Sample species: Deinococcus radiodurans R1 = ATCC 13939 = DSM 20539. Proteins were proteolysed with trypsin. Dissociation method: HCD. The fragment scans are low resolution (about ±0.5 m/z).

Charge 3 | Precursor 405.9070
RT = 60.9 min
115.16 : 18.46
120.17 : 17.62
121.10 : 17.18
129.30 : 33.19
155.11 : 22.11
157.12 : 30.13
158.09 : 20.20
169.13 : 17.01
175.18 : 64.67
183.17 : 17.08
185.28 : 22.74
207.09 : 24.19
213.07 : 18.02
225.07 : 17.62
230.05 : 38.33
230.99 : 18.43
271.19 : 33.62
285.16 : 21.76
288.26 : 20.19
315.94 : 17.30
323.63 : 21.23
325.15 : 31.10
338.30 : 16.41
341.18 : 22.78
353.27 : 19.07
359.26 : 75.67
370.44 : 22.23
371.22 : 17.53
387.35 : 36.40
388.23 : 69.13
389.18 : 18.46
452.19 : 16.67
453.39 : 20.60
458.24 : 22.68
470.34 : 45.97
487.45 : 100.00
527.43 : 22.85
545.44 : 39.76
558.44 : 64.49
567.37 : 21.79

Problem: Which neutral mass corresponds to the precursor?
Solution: 1214.699 Da, which is the difference m/z − 1.00728 multiplied by 3.

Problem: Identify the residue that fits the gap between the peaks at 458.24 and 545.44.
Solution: Here the gap is 87.20, a match for serine (S) with its residue mass of 87.03.

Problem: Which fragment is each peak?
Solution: 175.18 (y1), 288.26 (y2), 359.26 (y3), 487.45 (y4), 558.44 (y5), 458.24 (b4), 545.44 (b5), 157.12 (y1-H2O), 341.18 (y3-H2O), 230.05 (b2 or b4^2+)

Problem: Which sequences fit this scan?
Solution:
#1 TKLDSLAQALR: 99%

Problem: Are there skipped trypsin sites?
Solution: 1 missed: after K2.

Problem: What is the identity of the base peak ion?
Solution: At m/z 487.45: y4, corresponding to the last 4 residues (QALR), charge 1+.

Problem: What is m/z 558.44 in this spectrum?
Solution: m/z 558.44, ion y5, the last 5 residues (AQALR), charge 1+.